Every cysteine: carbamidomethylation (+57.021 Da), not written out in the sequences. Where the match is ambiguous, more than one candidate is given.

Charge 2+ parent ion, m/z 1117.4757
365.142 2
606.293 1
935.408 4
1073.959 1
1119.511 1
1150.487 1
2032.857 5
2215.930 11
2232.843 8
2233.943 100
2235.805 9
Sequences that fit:
1. SNYPVCGTDGVNYNSGCELK - very likely
PTMs: only the fixed ones
Theoretical neutral mass: 2232.9416 Da
Precursor error: -2.1 ppm
Bond coverage: 5 of 19
Protein match: Insulin-like growth factor-binding protein 7 (LOC113113861, A0A6P6QRZ4)
Residues: 95-114
Precursor neutral mass: 2232.937 Da
Labelled peaks:
365.142,b_3
606.293,y_5
935.408,y_17^2+
1073.959,y_19^2+
1150.487,b_11
2032.857,y_18
2233.943,precursor

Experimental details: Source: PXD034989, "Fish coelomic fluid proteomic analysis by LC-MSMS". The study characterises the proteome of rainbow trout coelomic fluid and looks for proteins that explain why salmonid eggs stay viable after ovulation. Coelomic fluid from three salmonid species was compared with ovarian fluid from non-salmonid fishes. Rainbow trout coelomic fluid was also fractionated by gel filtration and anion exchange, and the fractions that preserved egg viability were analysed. Digest: trypsin. Source instrument: timsTOF Pro.